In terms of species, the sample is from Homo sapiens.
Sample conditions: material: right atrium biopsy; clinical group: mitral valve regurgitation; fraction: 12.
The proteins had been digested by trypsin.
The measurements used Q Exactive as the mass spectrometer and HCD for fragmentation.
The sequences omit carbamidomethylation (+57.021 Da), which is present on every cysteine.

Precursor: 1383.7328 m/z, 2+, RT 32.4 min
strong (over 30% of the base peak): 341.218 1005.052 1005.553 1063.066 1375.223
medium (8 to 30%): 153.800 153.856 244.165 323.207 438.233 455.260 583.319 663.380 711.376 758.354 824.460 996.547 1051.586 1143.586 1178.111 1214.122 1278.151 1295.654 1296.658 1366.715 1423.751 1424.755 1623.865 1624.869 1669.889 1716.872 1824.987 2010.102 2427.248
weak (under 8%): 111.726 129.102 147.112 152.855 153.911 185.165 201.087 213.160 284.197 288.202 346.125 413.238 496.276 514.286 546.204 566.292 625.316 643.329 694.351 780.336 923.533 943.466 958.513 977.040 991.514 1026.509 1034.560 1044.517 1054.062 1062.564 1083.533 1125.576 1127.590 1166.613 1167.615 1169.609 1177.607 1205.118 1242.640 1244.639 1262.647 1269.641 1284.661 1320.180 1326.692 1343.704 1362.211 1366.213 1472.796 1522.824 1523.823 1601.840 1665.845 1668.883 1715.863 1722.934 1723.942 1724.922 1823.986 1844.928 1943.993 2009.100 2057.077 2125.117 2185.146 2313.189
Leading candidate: VIAETEN[+0.9840]GKTVTVKEDQVLQQNPPK
Certainty: 0.99
Other possibilities: n/a
PTMs: deamidation on N7
Matched intensity: 58%
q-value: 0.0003
Species: Homo sapiens
Observed mass: 2765.451 Da
Order not fixed by the main ion series: V1-I2, G8-K9
Marked peaks: y1 (147.112), y2 (244.165), y3 (341.218), y4 (455.260), y5 (583.319), y6 (711.376), y7 (824.460), y8 (923.533), y9 (1051.586), y10 (1166.613), y11 (1295.654), y12 (1423.751), y13 (1522.824), y14 (1623.865), y15 (1722.934), y16 (1823.986), y18 (2009.100), y18++ (1005.052), y19++ (1062.564), y21++ (1177.607), b2 (213.160), b3 (284.197), b4 (413.238), b5 (514.286), b6 (643.329), b7 (758.354), b9 (943.466), b10 (1044.517), b11 (1143.586), b12 (1244.639), b13 (1343.704), b16 (1715.863), y1-H2O (129.102), y3-H2O (323.207), y4-NH3 (438.233), y5-NH3 (566.292), y6-NH3 (694.351), y9-NH3 (1034.560), y18-NH3++ (996.547), y19-NH3++ (1054.062), b5-H2O (496.276), b6-H2O (625.316), b10-H2O (1026.509), b11-H2O (1125.576), b22-NH3++ (1205.118), a2 (185.165), precursor-NH3++ (1375.223), int(AE) (201.087), int(TEN[+0.9840]) (346.125), y10 isotope (1167.615), y11 isotope (1296.658), y12 isotope (1424.755), y13 isotope (1523.823), y14 isotope (1624.869), b16 isotope (1716.872)